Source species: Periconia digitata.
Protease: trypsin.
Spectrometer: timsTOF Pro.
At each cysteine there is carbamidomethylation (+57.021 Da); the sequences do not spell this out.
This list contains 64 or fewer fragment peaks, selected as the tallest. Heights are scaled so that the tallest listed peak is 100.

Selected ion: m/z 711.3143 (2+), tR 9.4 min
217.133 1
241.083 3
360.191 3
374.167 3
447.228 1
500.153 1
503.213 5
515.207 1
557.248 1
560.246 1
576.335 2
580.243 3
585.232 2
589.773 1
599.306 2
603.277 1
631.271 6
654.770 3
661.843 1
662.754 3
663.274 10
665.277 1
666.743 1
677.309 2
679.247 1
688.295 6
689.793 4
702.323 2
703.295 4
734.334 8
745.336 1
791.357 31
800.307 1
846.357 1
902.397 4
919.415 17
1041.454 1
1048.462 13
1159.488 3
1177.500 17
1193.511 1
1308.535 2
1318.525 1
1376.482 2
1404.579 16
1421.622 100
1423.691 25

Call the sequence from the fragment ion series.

Given a precursor m/z of 711.3143 and a charge of 2+, the neutral mass equals 1420.614 Da.

With water plus a proton (19.018) as the starting point, the y ladder from the C-terminus reads:
y? 360.191: +341.173 = a gap, not read here
y? 447.228: +87.037 = S
y? 677.309: +230.081 = perhaps E + T (order unknown)
y? 734.334: +57.025 = G
y? 791.357: +57.023 = G
y? 919.415: +128.058 = Q
y? 1048.462: +129.047 = E
y? 1177.500: +129.038 = E
y? 1308.535: +131.035 = M
MH+ - last y ion: 113.09 = L/I

b ions: N-terminus first, starting mass one proton (1.007):
b? 374.167: +373.160 = a gap, not read here
b? 503.213: +129.046 = E
b? 631.271: +128.058 = Q
b? 688.295: +57.024 = G
b? 846.357: +158.062 = perhaps A + S, or G + T (order unknown)

Across the two ladders, b 846.357 to the complement of y 677.309: 101.04 = T
Across the two ladders, b 846.357 to the complement of y 447.228: 129.04 = E

From these steps alone: LMEEQGGTES[341.173 Da]. Read L as L or I.

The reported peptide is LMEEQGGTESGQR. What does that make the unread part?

GQR weighs 341.181, for the gap of 341.173.
Whole peptide: calculated 1420.625 Da, measured 1420.614.

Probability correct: 99%
Interpreted peaks: a2 217.133, y3 360.191, b3 374.167, y4 447.228, b4 503.213, y11-H2O^2 580.243, a5 603.277, b5 631.271, y12^2 654.770, y6 677.309, b6 688.295, y7 734.334, y8 791.357, b8 846.357, y9-NH3 902.397, y9 919.415, y10 1048.462, y11-H2O 1159.488, y11 1177.500, y12 1308.535, prec 1421.622